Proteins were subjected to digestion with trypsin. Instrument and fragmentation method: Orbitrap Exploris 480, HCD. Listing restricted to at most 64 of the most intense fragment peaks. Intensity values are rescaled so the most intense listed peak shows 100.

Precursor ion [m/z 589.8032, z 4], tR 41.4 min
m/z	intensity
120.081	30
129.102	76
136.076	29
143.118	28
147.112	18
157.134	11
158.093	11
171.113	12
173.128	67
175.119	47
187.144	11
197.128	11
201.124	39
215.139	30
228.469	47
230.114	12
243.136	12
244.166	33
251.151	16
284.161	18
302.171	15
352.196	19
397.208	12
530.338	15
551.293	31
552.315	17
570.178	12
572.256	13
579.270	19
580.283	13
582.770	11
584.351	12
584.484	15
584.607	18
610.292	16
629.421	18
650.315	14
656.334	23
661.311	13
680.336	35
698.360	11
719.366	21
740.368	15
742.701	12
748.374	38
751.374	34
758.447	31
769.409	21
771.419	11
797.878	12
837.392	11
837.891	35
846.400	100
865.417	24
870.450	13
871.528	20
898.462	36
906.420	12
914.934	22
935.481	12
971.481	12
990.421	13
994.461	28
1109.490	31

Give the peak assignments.
y14^2 (846.400) | a2 (173.128) | y1 (175.119) | b2 (201.124) | y19^3 (748.374) | y14-NH3^2 (837.891) | y5 (680.336) | y6 (751.374) | y9 (1109.490) | y4 (551.293) | int(LT) (215.139) | F immonium (120.081) | y8 (994.461) | y7 (865.417) | y15^2 (914.934) | y18^3 (719.366) | int(TLH) (352.196) | int(SLT-H2O) (284.161) | y15^3 (610.292) | int(LH) (251.151) | int(SLT) (302.171) | y12^2 (740.368) | y16^2 (971.481) | y13^2 (797.878) | int(TQ) (230.114) | y15-NH3^2 (906.420) | y14-H2O^2 (837.392) | int(LT-CO) (187.144) | y1-NH3 (158.093) | int(LT-H2O) (197.128)

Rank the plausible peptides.
LSLTLHPDKNKDENAETQFR, 0.98

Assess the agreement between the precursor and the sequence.
Calculated m/z 589.8027 implies an error of +0.8 ppm.

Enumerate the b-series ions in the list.
b2.

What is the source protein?
DnaJ homolog subfamily C member 1 (DNAJC1, Q96KC8), residues 88 to 107.